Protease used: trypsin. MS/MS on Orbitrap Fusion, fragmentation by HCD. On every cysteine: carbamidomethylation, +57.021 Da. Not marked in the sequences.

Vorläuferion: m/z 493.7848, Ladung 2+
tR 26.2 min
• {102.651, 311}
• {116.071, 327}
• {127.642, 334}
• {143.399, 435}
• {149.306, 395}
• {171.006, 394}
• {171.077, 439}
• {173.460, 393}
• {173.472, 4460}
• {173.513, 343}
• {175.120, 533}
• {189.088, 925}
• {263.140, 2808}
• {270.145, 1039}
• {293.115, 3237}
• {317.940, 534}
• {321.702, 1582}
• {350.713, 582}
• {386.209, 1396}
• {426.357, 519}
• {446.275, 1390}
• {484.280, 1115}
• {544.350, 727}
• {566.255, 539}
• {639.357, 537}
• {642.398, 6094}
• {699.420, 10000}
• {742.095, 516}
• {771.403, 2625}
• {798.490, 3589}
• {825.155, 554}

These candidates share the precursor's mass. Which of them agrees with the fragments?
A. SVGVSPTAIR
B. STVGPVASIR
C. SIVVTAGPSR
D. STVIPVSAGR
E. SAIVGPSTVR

STVGPVASIR (B). Counting the matched b and y ions gives 1 for A, 7 for B, 1 for C, 4 for D and 1 for E.

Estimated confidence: secure, 99%
Fragment matches:
b2-H2O: 171.077
y1: 175.120
b2: 189.088
b3-H2O: 270.145
y6++: 321.702
y4: 446.275
y6: 642.398
y7: 699.420
y8: 798.490